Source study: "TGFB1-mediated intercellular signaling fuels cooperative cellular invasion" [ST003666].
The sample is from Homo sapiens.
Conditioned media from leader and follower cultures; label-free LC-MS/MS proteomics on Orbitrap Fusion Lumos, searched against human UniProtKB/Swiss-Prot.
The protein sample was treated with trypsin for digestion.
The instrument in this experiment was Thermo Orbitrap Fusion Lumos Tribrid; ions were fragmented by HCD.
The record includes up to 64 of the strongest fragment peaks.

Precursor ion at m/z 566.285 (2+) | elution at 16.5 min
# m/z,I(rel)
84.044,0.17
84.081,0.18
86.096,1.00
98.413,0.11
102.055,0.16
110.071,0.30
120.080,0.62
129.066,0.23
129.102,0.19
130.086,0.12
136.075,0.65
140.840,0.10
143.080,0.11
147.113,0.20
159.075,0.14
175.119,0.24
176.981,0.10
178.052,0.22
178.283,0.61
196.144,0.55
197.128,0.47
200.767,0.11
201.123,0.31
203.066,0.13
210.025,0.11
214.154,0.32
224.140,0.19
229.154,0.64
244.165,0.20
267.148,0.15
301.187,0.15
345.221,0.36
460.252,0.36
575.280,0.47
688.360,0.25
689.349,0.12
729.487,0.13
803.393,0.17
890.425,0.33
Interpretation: QISDIDDAVR
Reliability: 0.99
Calculated monoisotopic mass: 1130.5568 Da; Source protein: Activated RNA polymerase II transcriptional coactivator p15 (SUB1, P53999); Organism: Homo sapiens; Specificity: one end was not made by the enzyme
Labelled peaks: 84.044 [imm Q-NH3], 86.096 [imm L/I], 175.119 [y1], 214.154 [a2], 224.140 [b2-H2O], 301.187 [a3], 345.221 [y3], 460.252 [y4], 575.280 [y5], 688.360 [y6], 803.393 [y7], 890.425 [y8]